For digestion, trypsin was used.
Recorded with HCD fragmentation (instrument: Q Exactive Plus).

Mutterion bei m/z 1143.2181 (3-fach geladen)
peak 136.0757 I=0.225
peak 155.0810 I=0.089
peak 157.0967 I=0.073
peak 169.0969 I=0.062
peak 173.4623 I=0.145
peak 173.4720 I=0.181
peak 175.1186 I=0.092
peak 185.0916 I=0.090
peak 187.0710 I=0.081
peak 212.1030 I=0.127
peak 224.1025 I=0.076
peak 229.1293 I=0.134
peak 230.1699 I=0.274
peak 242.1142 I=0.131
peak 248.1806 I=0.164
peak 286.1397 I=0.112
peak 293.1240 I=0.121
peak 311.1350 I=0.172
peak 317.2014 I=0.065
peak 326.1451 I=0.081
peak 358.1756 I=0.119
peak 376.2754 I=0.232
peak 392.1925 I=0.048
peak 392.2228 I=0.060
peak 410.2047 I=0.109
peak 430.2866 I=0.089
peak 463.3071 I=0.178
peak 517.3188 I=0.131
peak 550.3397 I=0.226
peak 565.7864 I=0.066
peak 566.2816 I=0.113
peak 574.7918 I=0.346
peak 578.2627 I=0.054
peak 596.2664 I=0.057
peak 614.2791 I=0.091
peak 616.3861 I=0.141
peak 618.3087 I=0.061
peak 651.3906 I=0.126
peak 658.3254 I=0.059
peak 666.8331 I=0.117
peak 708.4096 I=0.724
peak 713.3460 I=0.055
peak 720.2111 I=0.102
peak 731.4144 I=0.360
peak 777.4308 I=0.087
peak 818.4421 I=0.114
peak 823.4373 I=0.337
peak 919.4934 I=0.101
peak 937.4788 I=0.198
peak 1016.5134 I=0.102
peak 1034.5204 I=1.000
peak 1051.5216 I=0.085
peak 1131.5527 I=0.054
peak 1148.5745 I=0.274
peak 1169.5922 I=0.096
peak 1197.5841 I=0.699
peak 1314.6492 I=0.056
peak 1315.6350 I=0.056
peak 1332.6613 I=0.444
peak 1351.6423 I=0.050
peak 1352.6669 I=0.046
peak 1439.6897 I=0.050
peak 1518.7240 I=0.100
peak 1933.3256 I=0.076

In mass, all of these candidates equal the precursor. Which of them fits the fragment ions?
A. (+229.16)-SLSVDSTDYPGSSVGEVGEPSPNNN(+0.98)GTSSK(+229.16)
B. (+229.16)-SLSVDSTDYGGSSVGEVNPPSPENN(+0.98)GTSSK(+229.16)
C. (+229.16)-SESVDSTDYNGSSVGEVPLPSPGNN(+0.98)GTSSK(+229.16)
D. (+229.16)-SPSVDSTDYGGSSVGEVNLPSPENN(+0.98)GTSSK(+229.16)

Select A ((+229.16)-SLSVDSTDYPGSSVGEVGEPSPNNN(+0.98)GTSSK(+229.16)).

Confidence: 99%
Annotated peaks:
* 136.0757 = immonium Y
* 155.0810 = internal PG
* 157.0967 = internal VG
* 185.0916 = internal PS
* 187.0710 = internal GE
* 212.1030 = internal PN
* 224.1025 = internal PGS-H2O
* 230.1699 = whole tag
* 242.1142 = internal PGS
* 286.1397 = internal VGE
* 317.2014 = b1
* 326.1451 = internal PNN
* 376.2754 = y1
* 430.2866 = b2
* 463.3071 = y2
* 517.3188 = b3
* 550.3397 = y3
* 565.7864 = y9-H2O 2+
* 566.2816 = y9-NH3 2+
* 574.7918 = y9 2+
* 616.3861 = b4
* 618.3087 = y10 2+
* 651.3906 = y4
* 658.3254 = y11-NH3 2+
* 666.8331 = y11 2+
* 708.4096 = y5
* 731.4144 = b5
* 818.4421 = b6
* 823.4373 = y6
* 919.4934 = b7
* 937.4788 = y7
* 1016.5134 = b8-H2O
* 1034.5204 = b8
* 1051.5216 = y8
* 1131.5527 = y9-NH3
* 1148.5745 = y9
* 1169.5922 = a9
* 1197.5841 = b9
* 1314.6492 = y11-H2O
* 1315.6350 = y11-NH3
* 1332.6613 = y11
* 1518.7240 = y13